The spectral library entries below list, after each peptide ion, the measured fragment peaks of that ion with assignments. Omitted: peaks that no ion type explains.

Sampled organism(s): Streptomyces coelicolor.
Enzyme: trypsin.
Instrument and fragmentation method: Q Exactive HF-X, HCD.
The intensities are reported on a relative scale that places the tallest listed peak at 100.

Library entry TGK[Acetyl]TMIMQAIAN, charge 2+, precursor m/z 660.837
101.071	25	Imm-Q
104.053	38	Imm-M
126.091	74	Imm-K(ac)-NH3
133.061	100	y1
143.118	17	Imm-K(ac)
157.133	18	int(AI-CO)
159.076	10	b2
185.128	24	int(AI)
187.071	60	y2-NH3
200.103	11	int(QA)
204.098	91	y2
228.134	6	int(GK[Acetyl])
256.165	6	int(AIA)
260.106	28	int(MQ)
311.171	8	b3-H2O
313.187	7	int(QAI)
317.182	5	y3
329.181	29	b3
331.143	22	int(MQA)
373.190	5	int(IMQ)
403.199	16	b7^2+
412.218	11	b4-H2O
430.231	14	b4
444.227	8	int(IMQA)
467.228	13	b8^2+
502.748	8	b9^2+
543.255	18	b5-H2O
561.269	23	b5
656.343	20	b6-H2O
674.355	52	b6
787.384	15	b7-H2O
805.390	21	b7
933.455	14	b8
986.485	13	b9-H2O
1004.491	24	b9
Match confidence: 99%

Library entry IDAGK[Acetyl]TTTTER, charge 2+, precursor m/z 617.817
101.072	4	int(AG-CO)
126.091	60	Imm-K(ac)-NH3
129.066	3	int(AG)
143.118	4	Imm-K(ac)
158.093	2	y1-NH3
159.076	4	int(DA-CO)
175.119	23	y1
187.071	5	int(DA)
201.123	20	a2
228.134	10	int(GK[Acetyl])
229.118	51	b2
244.093	3	int(DAG)
272.159	4	a3
299.171	17	int(AGK[Acetyl])
300.152	7	b3
304.160	4	y2
329.182	3	a4
339.166	3	b4-H2O
357.178	2	b4
400.219	3	int(AGK[Acetyl]T)
405.210	9	y3
414.198	10	int(DAGK[Acetyl])
430.728	3	y7-H2O^2+
439.733	6	y7^2+
459.237	6	y8-H2O^2+
494.757	4	y9-H2O^2+
506.257	15	y4
589.294	2	y5-H2O
607.304	37	y5
690.346	5	y6-H2O
708.352	100	y6
878.457	17	y7
917.472	3	y8-H2O
935.479	42	y8
988.507	2	y9-H2O
1006.516	38	y9
1103.530	3	y10-H2O
1121.545	34	y10
Match confidence: 99%

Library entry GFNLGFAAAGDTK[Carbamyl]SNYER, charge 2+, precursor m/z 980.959
120.081	43	Imm-F
175.119	34	y1
177.102	36	a2
200.139	19	int(NL-CO)
205.097	51	b2
228.134	27	int(NL)
262.118	18	int(FN)
276.134	13	int(GFA)
285.155	16	int(NLG)
291.146	9	a3
304.161	12	y2
319.140	100	b3
347.170	9	int(GFAA)
404.231	16	a4
432.221	17	b4
467.224	13	y3
472.217	23	b5-NH3
489.246	18	b5
581.268	13	y4
619.289	21	b6-NH3
636.314	13	b6
668.300	35	y5
690.326	28	b7-NH3
707.348	9	b7
761.363	19	b8-NH3
839.399	9	y6
923.422	13	y7-NH3
940.449	32	y7
1055.477	9	y8
1095.469	30	y9-NH3
1112.497	47	y9
1166.509	32	y10-NH3
1183.534	39	y10
1237.543	27	y11-NH3
1254.572	37	y11
1308.583	25	y12-NH3
1325.608	31	y12
1455.654	8	y13-NH3
1472.673	9	y13
1512.674	18	y14-NH3
1529.704	15	y14
Match confidence: 90%

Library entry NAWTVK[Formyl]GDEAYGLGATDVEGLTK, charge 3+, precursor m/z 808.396
102.055	5	Imm-E
129.102	11	y1-H2O
130.086	5	y1-NH3
136.076	100	Imm-Y
143.118	15	int(GL-CO)
147.112	10	y1
158.092	17	a2
159.091	39	Imm-W
171.112	12	int(GL)
173.056	4	int(GD)
186.087	16	b2
201.122	4	y4-NH3^2+
221.091	8	int(YG)
228.134	8	int(GLG)
248.160	21	y2
302.098	5	int(GDE)
329.145	7	int(K[Formyl]GD)
357.213	4	int(TVK[Formyl])
361.243	5	y3
372.166	27	b3
418.265	29	y4
455.203	11	b4-H2O
473.214	10	b4
486.753	5	y10-H2O^2+
547.309	17	y5
554.272	16	b5-H2O
572.283	6	b5
646.378	20	y6
710.367	5	b6-H2O
711.343	8	b6-NH3
728.372	10	b6
761.404	19	y7
862.450	35	y8
900.414	5	b8
933.488	18	y9
972.499	11	y10-H2O
990.509	78	y10
1029.462	8	b9
1082.487	6	b10-H2O
1100.501	10	b10
1103.594	8	y11
1160.615	21	y12
1320.587	4	b12
1323.680	5	y13
Match confidence: 90%